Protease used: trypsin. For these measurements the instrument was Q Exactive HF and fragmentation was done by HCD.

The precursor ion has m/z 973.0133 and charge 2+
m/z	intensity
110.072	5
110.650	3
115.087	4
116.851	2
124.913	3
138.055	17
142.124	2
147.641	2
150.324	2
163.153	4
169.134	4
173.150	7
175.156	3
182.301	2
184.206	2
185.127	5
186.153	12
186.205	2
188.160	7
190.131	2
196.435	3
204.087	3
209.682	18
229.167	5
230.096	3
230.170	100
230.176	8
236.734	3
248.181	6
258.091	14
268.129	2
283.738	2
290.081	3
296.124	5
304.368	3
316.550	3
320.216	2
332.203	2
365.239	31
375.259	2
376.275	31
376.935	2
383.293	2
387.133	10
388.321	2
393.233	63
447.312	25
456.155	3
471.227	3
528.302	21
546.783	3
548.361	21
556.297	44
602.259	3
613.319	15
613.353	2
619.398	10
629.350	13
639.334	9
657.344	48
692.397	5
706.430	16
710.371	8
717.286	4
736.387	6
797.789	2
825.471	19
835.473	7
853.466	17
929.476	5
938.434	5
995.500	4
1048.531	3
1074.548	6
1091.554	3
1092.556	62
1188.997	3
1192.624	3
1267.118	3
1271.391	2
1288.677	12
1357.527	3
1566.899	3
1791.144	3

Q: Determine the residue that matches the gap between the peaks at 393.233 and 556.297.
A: The spacing of 163.064 matches tyrosine (Y), whose residue mass is 163.063.

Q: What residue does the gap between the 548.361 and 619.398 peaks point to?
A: Measured gap 71.037 versus residue mass 71.037: a match to alanine (A).

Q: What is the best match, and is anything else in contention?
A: (+229.16)-YYTPVPC(+57.02)ESATAK(+229.16)
Confidence: very strong, 99%
Could also be: none

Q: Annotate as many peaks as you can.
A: y1 376.28; y2 447.31; y3 548.36; y4 619.40; y5 706.43; y6 835.47; y7 995.50; y8 1092.56; y8 2+ 546.78; y10 1288.68; b1 393.23; b2 556.30; b3 657.34; b5 853.47; y8-H2O 1074.55; b3-H2O 639.33; b4-H2O 736.39; a1 365.24; a2 528.30; a3 629.35; a5 825.47; int. PC(+57.02)-CO 230.10; int. PC(+57.02) 258.09; int. C(+57.02)E 290.08; int. PC(+57.02)E 387.13; cleaved tag 230.17

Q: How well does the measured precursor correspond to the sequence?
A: With a calculated m/z of 973.0107, the error comes to +2.7 ppm.

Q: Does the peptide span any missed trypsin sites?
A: No missed sites.

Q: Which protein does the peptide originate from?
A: Signal transducer and activator of transcription 5B (STAT5B, P51692), residues 682 to 694.